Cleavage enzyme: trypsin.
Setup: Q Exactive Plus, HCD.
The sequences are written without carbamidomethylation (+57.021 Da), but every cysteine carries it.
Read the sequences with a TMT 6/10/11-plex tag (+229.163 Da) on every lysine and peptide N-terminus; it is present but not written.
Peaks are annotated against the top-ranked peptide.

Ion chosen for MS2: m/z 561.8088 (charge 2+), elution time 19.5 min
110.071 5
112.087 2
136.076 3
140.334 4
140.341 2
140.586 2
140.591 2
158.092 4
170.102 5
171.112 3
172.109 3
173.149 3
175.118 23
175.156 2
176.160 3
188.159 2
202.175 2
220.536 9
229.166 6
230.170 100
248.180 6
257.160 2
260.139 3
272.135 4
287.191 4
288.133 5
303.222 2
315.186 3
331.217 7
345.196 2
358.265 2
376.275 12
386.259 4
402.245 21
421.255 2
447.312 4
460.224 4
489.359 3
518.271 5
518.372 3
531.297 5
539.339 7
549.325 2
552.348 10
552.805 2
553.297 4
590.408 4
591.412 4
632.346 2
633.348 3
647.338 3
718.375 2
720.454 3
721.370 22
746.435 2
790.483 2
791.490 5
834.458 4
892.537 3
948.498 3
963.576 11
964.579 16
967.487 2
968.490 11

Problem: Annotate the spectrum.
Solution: 175.118 is y1 +R, 402.245 is y3 +LN, 287.191 is b1 +G, 386.259 is b2 +V, 549.325 is b3 +Y, 721.370 is b5 +GD, 834.458 is b6 +L, 948.498 is b7 +N, 158.092 is y1-NH3, 272.135 is y2-NH3, 358.265 is a2, 552.805 is prec-H2O^2+, 553.297 is prec-NH3^2+, 112.087 is imm R-NH3, 136.076 is imm Y, 230.170 is cleaved tag

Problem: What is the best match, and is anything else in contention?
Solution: GVYGDLNR
Conf.: confident

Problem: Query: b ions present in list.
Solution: b1, b2, b3, b5, b6 and b7.

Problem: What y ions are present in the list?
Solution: y1 and y3.

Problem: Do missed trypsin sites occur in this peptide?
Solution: There are none.

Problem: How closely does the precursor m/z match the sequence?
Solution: Calculation gives m/z 561.8089, hence an error of -0.1 ppm.